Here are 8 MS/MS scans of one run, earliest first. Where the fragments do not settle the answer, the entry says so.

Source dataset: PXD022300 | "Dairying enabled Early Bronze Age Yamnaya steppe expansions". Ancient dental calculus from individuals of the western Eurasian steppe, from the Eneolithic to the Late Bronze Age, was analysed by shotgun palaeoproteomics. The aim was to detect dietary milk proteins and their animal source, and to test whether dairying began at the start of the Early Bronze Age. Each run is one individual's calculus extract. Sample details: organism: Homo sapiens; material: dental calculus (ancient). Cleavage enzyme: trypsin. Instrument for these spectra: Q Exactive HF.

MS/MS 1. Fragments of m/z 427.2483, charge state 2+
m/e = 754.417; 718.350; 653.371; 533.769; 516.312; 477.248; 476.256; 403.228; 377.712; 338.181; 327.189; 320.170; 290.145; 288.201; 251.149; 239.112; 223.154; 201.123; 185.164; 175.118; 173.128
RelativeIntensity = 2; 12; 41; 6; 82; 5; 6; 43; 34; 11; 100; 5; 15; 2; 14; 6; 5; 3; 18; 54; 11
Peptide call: VTHLLDR
Estimated confidence: 0.95
Precursor error: +0.3 ppm; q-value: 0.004
Explained peaks: y1 (175.118); y2 (290.145); y3 (403.228); y4 (516.312); y5 (653.371); y5(2+) (327.189); y6 (754.417); y6(2+) (377.712); b2 (201.123); b3 (338.181); b3-H2O (320.170); a2 (173.128); int HL-CO (223.154); int TH (239.112); int HL (251.149)

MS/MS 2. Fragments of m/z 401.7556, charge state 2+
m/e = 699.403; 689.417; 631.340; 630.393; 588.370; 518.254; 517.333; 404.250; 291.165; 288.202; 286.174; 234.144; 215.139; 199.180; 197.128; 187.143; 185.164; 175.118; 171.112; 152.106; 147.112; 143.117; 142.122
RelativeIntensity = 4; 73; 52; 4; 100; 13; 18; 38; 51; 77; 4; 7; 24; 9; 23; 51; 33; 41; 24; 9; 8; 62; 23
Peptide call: LTALIGSK
Estimated confidence: 0.98
Precursor error: +0.8 ppm; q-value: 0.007
Explained peaks: y1 (147.112); y2 (234.144); y3 (291.165); y4 (404.250); y5 (517.333); y6 (588.370); y7 (689.417); b2 (215.139); b3 (286.174); b2-H2O (197.128); a2 (187.143); int IG-CO (143.117); int IG (171.112)

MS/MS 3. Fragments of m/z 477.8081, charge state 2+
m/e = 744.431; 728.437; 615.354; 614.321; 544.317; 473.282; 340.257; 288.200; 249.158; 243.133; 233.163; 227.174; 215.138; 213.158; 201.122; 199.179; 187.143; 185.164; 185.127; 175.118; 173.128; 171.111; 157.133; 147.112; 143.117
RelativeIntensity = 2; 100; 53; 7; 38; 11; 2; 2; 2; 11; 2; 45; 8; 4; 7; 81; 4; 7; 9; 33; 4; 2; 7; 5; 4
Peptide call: LILAAAQVR
Estimated confidence: 0.85
Could also be: none of these (0.15)
Precursor error: -0.6 ppm; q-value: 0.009
Explained peaks: y1 (175.118); y4 (473.282); y5 (544.317); y6 (615.354); y7 (728.437); b2 (227.174); b3 (340.257); a2 (199.179); int LA-CO (157.133); int LA (185.127)

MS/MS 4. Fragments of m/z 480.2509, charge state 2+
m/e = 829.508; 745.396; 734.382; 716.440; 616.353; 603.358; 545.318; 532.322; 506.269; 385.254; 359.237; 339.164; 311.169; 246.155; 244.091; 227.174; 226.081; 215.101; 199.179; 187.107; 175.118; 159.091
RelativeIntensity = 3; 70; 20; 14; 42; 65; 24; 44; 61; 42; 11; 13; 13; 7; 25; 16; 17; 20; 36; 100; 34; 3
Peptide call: DVEAWLAR
Estimated confidence: 0.98
Precursor error: +0.0 ppm; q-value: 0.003
Explained peaks: y1 (175.118); y2 (246.155); y3 (359.237); y4 (545.318); y5 (616.353); y6 (745.396); b2 (215.101); a2 (187.107); Imm-W (159.091)

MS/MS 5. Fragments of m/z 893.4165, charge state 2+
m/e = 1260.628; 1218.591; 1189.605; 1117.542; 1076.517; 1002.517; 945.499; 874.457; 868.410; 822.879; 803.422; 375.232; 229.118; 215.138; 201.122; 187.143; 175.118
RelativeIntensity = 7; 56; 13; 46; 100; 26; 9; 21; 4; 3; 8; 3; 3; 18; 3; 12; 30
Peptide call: no confident match

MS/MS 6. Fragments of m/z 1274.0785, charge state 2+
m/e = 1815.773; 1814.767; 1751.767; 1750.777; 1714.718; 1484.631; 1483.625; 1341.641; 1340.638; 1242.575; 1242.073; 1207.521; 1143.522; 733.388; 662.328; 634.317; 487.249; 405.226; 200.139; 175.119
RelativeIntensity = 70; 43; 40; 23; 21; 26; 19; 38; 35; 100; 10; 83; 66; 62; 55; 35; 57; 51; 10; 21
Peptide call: TAAKDFVTTEFEPM[Oxidation]WDAADVMR
Estimated confidence: 0.90
Precursor error: -1.3 ppm; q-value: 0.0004
Explained peaks: y1 (175.119); y3 (405.226); y6 (662.328); y10 (1207.521); y12 (1483.625); y15 (1814.767); b5 (487.249); b6 (634.317); b7 (733.388); b12 (1340.638); y10-CH4SO (1143.522); y15-CH4SO (1750.777); p-CH4SO(2+) (1242.073); int AK (200.139); b12 13C (1341.641); y12 13C (1484.631); y15-CH4SO 13C (1751.767); y15 13C (1815.773)

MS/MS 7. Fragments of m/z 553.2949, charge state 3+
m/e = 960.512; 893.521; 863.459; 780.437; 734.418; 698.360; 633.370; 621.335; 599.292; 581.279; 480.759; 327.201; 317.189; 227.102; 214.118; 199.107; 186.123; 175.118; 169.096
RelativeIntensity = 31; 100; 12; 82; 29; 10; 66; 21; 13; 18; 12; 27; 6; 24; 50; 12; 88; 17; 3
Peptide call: HVGGFTVPEIAEVFR
Estimated confidence: 0.90
Precursor error: +0.3 ppm; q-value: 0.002
Explained peaks: y1 (175.118); y5 (621.335); y6 (734.418); y7 (863.459); y8 (960.512); y8(2+) (480.759); b6 (599.292); b7 (698.360); b6-H2O (581.279); int VGG (214.118)

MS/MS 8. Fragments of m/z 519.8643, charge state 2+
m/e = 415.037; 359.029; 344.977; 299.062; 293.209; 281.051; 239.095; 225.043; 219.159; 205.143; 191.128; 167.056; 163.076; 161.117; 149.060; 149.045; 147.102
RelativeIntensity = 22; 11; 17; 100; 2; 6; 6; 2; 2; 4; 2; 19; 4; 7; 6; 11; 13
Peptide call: unidentified